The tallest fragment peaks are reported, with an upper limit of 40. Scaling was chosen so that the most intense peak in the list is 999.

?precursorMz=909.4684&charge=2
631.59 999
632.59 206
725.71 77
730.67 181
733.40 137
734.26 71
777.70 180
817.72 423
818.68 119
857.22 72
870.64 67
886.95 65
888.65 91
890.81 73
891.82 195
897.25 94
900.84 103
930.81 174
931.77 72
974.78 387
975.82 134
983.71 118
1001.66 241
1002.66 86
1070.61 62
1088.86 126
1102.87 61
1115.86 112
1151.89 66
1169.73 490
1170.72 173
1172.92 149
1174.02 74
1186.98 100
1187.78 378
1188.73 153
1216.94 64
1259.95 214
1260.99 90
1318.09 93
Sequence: TYYMSGGQISVPIVFR (prob. 99%)
Mods: none
Calculated monoisotopic mass: 1816.9182 Da
Error: +2.2 ppm
Protein: Pyruvate dehydrogenase E1 component subunit beta (SELMODRAFT_111224, D8S8H8)
Order taken from the database: T1-Y2, Y3-M4, G7-Q8, P12-R16
Assignments: 631.59 is y5; 730.67 is y6; 817.72 is y7; 930.81 is y8; 1115.86 is y10; 1172.92 is y11; 1259.95 is y12; 777.70 is y14²⁺; 888.65 is b8; 1001.66 is b9; 1187.78 is b11; 870.64 is b8-H2O; 983.71 is b9-H2O; 1070.61 is b10-H2O; 1169.73 is b11-H2O; 900.84 is precursor-H2O²⁺; 632.59 is y5 iso1; 818.68 is y7 iso1; 931.77 is y8 iso1; 1002.66 is b9 iso1; 1174.02 is y11 iso1; 1188.73 is b11 iso1; 1260.99 is y12 iso1

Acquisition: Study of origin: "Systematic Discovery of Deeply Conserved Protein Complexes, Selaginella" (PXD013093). Taxonomy: Selaginella moellendorffii. The protease used was trypsin. What were the spectra measured on? Orbitrap Fusion Lumos. Fragment m/z values are accurate only to about 0.5.